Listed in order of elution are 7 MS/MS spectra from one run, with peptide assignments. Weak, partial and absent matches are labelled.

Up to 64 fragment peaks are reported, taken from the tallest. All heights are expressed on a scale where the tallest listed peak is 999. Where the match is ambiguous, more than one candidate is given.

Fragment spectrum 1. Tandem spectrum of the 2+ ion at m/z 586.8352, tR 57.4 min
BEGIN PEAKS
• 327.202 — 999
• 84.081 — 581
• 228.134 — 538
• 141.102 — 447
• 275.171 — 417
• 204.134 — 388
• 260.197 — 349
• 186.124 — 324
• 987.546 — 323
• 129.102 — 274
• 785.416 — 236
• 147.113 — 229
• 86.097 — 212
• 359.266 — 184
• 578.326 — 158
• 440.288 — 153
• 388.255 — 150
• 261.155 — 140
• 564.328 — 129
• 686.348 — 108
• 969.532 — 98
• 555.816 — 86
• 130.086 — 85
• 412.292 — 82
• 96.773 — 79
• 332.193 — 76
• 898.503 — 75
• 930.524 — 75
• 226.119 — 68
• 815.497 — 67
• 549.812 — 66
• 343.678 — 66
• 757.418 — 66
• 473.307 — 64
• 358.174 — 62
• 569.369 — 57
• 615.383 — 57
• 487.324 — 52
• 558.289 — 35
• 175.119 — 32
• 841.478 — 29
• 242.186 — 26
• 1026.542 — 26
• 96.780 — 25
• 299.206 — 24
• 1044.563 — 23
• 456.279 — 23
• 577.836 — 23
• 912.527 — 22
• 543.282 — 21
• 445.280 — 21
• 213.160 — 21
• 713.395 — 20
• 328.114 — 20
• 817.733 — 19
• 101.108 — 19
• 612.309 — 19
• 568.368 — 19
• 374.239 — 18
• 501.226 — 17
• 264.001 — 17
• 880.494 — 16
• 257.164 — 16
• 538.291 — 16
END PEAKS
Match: K(+57.02)GDTVQVIAGK
Confidence: uncertain
Next best: (+57.02)-KGDTVQVIAGK [outside chance]
Positional isomers that this scan does not fully resolve.
Peak assignments, taking the likeliest candidate: 84.081 imm K-NH3, 86.097 imm L/I, 101.108 imm K, 129.102 y(1)-H2O, 130.086 y(1)-NH3, 147.113 y(1), 186.124 y(2)-H2O, 204.134 y(2), 226.119 b(2)-NH3, 275.171 y(3), 327.202 int(VQV), 343.678 b(6)(2+), 358.174 b(3), 388.255 y(4), 440.288 int(VQVI), 487.324 y(5), 558.289 b(5), 578.326 p-NH3(2+), 615.383 y(6), 686.348 b(6), 757.418 a(7), 785.416 b(7), 815.497 y(8), 880.494 b(8)-H2O, 898.503 b(8), 930.524 y(9), 969.532 b(9), 987.546 y(10)

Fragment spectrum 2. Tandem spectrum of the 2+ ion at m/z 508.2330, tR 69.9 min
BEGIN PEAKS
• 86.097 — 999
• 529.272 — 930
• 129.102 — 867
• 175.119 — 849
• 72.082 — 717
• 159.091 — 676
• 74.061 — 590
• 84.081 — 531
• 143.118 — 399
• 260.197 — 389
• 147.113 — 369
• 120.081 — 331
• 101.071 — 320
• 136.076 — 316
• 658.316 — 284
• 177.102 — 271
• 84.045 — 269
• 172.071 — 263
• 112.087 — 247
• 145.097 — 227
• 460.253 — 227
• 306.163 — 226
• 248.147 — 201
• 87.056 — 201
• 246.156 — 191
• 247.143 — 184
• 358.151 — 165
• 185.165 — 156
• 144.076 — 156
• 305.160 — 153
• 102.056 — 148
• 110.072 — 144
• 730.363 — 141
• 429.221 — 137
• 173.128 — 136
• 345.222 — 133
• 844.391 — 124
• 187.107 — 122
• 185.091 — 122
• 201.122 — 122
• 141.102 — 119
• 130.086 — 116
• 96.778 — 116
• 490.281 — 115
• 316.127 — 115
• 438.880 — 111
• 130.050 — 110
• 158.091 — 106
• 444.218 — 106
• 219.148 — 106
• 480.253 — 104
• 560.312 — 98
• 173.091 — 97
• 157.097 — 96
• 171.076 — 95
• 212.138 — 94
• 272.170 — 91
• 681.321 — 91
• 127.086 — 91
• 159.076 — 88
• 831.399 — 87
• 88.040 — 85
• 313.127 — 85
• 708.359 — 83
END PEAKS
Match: (+57.02)-GGWEPGEAR
Confidence: favoured
Next best: none found
Peak assignments: 84.045 imm E-H2O, 87.056 a(1), 102.056 imm E, 112.087 imm R-NH3, 144.076 a(2), 158.091 y(1)-NH3, 159.091 imm W, 172.071 b(2), 175.119 y(1), 246.156 y(2), 358.151 b(3), 529.272 y(5), 658.316 y(6), 844.391 y(7)

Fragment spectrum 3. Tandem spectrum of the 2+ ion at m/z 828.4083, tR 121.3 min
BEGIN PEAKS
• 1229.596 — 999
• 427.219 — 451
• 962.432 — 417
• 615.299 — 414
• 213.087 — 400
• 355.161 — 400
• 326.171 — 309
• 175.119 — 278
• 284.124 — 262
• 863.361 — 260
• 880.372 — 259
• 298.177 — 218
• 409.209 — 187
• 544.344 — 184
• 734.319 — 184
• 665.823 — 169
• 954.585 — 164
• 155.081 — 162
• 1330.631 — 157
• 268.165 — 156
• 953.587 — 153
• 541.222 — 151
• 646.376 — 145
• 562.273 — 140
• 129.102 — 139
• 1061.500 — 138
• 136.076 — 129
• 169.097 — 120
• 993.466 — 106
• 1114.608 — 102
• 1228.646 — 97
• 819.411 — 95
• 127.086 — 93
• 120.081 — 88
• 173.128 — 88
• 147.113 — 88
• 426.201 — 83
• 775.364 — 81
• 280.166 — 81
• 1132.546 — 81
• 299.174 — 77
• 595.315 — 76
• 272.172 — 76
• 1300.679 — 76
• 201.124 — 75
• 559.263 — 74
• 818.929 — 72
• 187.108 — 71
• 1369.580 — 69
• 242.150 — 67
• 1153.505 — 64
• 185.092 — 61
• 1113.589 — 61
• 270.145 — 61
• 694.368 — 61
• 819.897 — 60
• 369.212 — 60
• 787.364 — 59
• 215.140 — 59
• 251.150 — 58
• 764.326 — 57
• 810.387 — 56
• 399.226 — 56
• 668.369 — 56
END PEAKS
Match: (+26.02)-EGITPAVVEGDSYHR
Confidence: probable
Next best: none found
Modifications: an acetaldehyde adduct on the N-terminus | Monoisotopic mass: 1654.7951 Da
Peak assignments: 136.076 imm Y, 169.097 int(PA), 175.119 y(1), 185.092 a(2), 213.087 b(2), 215.140 int(IT), 268.165 int(PAV), 270.145 int(TPA), 298.177 a(3), 326.171 b(3), 369.212 int(GITP), 399.226 a(4), 409.209 b(4)-H2O, 427.219 b(4), 562.273 y(4), 615.299 y(11)(2+), 665.823 y(12)(2+), 734.319 y(6), 819.897 p-NH3(2+), 863.361 y(7), 962.432 y(8), 1061.500 y(9), 1132.546 y(10), 1229.596 y(11), 1330.631 y(12)

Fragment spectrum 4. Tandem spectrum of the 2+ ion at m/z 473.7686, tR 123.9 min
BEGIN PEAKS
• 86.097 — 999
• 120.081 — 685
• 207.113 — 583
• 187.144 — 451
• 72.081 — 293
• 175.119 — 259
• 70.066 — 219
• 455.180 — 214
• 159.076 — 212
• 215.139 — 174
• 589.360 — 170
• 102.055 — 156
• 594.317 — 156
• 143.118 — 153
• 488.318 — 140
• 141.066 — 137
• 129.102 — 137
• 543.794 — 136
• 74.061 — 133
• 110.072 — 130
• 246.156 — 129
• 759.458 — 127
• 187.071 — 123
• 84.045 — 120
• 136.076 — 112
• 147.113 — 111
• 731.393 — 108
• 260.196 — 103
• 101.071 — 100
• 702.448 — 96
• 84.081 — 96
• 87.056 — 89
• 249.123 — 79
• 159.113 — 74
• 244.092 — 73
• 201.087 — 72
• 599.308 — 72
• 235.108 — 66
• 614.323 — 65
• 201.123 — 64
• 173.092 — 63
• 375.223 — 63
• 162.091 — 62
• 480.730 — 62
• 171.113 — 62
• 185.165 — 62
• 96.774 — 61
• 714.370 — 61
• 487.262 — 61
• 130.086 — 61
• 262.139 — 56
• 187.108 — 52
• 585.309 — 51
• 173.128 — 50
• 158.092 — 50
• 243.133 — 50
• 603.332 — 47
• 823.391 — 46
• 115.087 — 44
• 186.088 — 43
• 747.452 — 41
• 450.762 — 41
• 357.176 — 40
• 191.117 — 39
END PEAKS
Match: TLQDLIDK via the M+1 peak
Confidence: probable
Next best: none found
Modifications: none | Monoisotopic mass: 944.5179 Da
Peak assignments: 74.061 a(1), 84.045 imm Q-NH3, 84.081 imm K-NH3, 86.097 imm L/I, 101.071 imm Q, 129.102 y(1)-H2O, 130.086 y(1)-NH3, 147.113 y(1), 187.144 a(2), 215.139 b(2), 262.139 y(2), 357.176 int(LQD), 375.223 y(3), 603.332 y(5), 714.370 y(6)-NH3, 731.393 y(6)

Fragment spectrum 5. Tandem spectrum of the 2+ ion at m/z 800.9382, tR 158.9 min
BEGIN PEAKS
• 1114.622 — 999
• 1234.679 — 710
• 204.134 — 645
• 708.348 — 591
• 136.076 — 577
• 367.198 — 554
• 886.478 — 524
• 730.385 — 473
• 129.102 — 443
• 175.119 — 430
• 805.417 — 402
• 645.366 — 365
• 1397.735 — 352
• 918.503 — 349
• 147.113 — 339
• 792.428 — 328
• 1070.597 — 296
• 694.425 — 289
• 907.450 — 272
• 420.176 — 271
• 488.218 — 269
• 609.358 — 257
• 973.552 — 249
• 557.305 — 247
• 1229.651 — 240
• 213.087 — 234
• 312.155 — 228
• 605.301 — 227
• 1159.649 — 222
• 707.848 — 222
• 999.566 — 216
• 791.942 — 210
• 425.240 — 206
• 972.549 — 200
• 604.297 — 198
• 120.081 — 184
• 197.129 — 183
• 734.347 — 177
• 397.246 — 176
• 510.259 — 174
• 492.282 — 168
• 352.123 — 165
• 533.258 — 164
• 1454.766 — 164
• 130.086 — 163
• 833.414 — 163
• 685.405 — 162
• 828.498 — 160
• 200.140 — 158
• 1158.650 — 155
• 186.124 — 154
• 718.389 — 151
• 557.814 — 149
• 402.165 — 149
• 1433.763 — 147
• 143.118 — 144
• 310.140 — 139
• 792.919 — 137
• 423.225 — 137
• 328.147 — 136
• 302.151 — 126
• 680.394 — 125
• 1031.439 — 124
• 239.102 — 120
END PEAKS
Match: (+26.02)-LGDLLRPLNSEYGK
Confidence: uncertain
Next best: (+26.02)-LGDILRPLNSEYGK [uncertain]
The sequence fits with Ile and with Leu.
Peak assignments, taking the likeliest candidate: 129.102 y(1)-H2O, 130.086 y(1)-NH3, 136.076 imm Y, 147.113 y(1), 186.124 y(2)-H2O, 197.129 b(2), 204.134 y(2), 312.155 b(3), 367.198 y(3), 397.246 a(4), 425.240 b(4), 645.366 y(11)(2+), 694.425 b(6), 792.428 p-NH3(2+), 907.450 y(8), 1234.679 b(11), 1397.735 b(12), 1454.766 b(13)

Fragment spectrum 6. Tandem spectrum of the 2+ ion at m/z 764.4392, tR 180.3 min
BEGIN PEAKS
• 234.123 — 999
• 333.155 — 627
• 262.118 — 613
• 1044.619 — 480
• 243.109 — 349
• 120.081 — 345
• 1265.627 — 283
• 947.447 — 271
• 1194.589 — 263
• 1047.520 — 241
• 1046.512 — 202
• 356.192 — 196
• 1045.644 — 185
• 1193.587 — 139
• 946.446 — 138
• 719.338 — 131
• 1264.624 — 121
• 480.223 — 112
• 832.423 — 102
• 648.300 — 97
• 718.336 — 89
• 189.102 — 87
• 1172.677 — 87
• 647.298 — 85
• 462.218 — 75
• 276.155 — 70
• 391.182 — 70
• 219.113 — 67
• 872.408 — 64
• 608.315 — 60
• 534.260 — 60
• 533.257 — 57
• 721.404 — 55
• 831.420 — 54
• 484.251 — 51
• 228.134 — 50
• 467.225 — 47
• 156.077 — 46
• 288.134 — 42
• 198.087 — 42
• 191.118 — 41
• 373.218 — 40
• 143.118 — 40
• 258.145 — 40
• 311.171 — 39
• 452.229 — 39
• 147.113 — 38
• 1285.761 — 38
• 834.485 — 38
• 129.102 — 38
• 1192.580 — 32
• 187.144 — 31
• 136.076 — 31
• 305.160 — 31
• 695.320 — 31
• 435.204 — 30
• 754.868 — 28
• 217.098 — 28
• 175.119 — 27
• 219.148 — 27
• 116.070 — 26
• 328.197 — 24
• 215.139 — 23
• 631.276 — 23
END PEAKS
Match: (+57.02)-ANLQPLLITGFQR
Confidence: favoured
Next best: none found
Peak assignments: 120.081 imm F, 175.119 y(1), 243.109 b(2), 328.197 a(3), 333.155 int(GFQ), 356.192 b(3), 467.225 b(4)-NH3, 484.251 b(4), 608.315 y(5), 721.404 y(6), 834.485 y(7), 1044.619 y(9), 1172.677 y(10), 1285.761 y(11)

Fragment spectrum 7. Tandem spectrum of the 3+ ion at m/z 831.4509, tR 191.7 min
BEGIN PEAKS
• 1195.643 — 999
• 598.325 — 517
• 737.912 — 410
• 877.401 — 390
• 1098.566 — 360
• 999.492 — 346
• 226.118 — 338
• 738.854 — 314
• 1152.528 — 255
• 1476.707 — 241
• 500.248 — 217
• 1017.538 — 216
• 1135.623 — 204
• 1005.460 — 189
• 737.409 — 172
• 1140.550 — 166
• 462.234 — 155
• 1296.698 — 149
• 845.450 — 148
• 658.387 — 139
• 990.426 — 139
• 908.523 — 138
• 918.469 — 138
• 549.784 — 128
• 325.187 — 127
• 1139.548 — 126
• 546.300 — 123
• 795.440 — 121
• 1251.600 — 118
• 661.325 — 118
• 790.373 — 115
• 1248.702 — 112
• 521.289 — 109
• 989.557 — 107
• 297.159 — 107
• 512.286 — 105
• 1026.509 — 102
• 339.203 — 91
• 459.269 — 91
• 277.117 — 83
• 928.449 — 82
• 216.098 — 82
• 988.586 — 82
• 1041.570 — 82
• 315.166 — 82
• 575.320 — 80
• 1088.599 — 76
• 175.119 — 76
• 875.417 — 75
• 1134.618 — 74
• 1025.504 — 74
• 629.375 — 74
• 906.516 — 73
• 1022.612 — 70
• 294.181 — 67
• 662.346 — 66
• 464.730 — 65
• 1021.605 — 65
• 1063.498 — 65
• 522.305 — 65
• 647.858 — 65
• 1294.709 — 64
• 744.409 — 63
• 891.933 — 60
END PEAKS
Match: SHLALYDQAVVVPGPVTDAVAAAAR via the M+1 peak
Confidence: secure
Next best: none found
Modifications: none | Monoisotopic mass: 2490.3231 Da
Peak assignments: 175.119 y(1), 459.269 y(5), 464.730 b(8)(2+), 500.248 b(9)(2+), 512.286 y(11)-H2O(2+), 521.289 y(11)(2+), 522.305 b(5), 549.784 b(10)(2+), 598.325 y(13)(2+), 629.375 y(7), 647.858 y(14)(2+), 744.409 y(8), 845.450 y(9), 928.449 b(8), 999.492 b(9), 1041.570 y(11), 1098.566 b(10), 1195.643 y(13), 1294.709 y(14), 1296.698 b(12)

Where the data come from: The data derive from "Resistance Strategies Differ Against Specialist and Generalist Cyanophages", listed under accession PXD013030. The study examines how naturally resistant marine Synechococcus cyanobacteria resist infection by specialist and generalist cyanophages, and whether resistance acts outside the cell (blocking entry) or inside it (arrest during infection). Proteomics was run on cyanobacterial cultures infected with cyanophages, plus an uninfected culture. Sample details: organism: Synechococcus; treatment: cyanophage infection. Digestion was done with trypsin. Spectra were recorded on Q Exactive using HCD fragmentation.